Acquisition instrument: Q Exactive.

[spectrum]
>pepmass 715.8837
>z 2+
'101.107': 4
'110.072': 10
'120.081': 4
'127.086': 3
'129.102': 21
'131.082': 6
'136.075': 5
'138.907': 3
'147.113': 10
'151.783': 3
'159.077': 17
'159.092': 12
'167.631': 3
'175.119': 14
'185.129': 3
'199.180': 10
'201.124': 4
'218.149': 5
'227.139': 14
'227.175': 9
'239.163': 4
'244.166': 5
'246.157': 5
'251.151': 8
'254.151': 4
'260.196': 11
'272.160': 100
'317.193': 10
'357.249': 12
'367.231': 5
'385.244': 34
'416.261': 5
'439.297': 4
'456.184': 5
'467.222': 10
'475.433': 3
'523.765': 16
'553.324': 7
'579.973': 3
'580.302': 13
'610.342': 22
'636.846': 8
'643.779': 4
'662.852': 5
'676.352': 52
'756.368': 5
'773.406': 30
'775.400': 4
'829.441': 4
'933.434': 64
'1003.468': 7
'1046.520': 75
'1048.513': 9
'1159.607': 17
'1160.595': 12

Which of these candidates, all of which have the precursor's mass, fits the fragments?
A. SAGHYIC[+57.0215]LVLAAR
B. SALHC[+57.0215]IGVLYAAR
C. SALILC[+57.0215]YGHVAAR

The answer is C, SALILC[+57.0215]YGHVAAR. Count the b and y ions that match: 5 for A, 8 for B and 17 for C.

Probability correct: 99%
Peak assignments: 110.072 immonium H, 131.082 a2, 136.075 immonium Y, 159.077 b2, 175.119 y1, 185.129 int(AL), 199.180 int(LI-CO), 227.175 int(LI), 244.166 a3, 246.157 y2, 254.151 b3-H2O, 272.160 b3, 317.193 y3, 357.249 a4, 367.231 b4-H2O, 385.244 b4, 416.261 y4, 467.222 y8 2+, 523.765 y9 2+, 553.324 y5, 580.302 y10 2+, 610.342 y6, 636.846 y11 2+, 773.406 y7, 933.434 y8, 1046.520 y9, 1159.607 y10, 1160.595 y10 iso1